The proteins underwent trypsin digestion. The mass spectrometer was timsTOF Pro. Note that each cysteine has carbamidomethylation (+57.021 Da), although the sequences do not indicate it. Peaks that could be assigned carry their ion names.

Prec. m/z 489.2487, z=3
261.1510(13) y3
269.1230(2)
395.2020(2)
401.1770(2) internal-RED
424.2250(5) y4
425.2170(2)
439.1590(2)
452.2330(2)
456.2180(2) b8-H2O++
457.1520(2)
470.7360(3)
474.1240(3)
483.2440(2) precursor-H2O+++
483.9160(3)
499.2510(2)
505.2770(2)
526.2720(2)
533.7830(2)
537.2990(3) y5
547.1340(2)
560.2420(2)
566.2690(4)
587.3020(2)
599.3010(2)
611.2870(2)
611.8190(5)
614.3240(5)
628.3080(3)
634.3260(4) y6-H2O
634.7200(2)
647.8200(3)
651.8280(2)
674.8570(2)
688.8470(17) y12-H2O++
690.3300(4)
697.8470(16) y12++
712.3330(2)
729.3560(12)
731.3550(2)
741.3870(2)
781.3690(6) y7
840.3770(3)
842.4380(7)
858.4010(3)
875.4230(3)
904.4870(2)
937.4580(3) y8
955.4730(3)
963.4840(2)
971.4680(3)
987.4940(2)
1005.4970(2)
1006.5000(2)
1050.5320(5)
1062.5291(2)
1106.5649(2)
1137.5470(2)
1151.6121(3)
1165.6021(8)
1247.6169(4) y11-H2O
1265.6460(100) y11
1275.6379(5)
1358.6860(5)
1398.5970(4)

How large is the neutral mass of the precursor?
The m/z less the proton mass (1.00728), all multiplied by 3, is 1464.724 Da.

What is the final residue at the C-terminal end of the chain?
The residue is lysine (K).

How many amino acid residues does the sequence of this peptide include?
It contains 13 residues.

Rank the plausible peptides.
AETNLREDIYGGK (99%)

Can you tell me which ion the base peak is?
The ion y11 accounts for m/z 1265.6460: the last 11 residues (TNLREDIYGGK), charge 1+.